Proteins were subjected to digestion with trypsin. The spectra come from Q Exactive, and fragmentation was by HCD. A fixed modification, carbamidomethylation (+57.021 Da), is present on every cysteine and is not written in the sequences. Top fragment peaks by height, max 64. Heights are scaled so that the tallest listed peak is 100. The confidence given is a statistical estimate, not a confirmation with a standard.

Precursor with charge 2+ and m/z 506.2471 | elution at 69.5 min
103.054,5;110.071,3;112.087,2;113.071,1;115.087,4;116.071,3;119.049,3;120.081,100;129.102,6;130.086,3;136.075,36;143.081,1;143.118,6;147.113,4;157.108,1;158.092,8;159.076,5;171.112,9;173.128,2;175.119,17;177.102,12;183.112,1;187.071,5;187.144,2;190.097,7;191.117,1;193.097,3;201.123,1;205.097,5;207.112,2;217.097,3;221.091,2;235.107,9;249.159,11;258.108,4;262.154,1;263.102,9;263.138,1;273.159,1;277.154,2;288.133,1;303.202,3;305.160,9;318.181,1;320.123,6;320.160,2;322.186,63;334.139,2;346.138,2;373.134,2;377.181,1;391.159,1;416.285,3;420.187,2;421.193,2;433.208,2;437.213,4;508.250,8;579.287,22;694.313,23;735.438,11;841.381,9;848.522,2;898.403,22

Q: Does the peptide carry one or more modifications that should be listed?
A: No modification to report.

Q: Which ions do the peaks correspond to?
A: y1 +R = 175.12 | y2 +F = 322.19 | y3 +D = 437.21 | y4 +A = 508.25 | y5 +A = 579.29 | y6 +D = 694.31 | y7 +F = 841.38 | y7(2+) = 421.19 | y8 +G = 898.40 | b2 +LG = 171.11 | b3 +F = 318.18 | b4 +D = 433.21 | y1-H2O = 157.11 | y1-NH3 = 158.09 | y2-NH3 = 305.16 | y3-NH3 = 420.19 | a2 = 143.12 | int AA-CO = 115.09 | int AA = 143.08 | int DA-CO = 159.08 | int GF-CO = 177.10 | int DA = 187.07 | int GF = 205.10 | int FD-CO = 235.11 | int DAA = 258.11 | int FD = 263.10 | int GFD = 320.12 | int FDA = 334.14 | int DAAD = 373.13 | int GFDA = 391.16 | immonium R-NH3 = 112.09 | immonium F = 120.08

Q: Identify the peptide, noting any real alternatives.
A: LGFDAADFR
Probability: 0.99

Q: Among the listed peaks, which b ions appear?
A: b2, b3 and b4.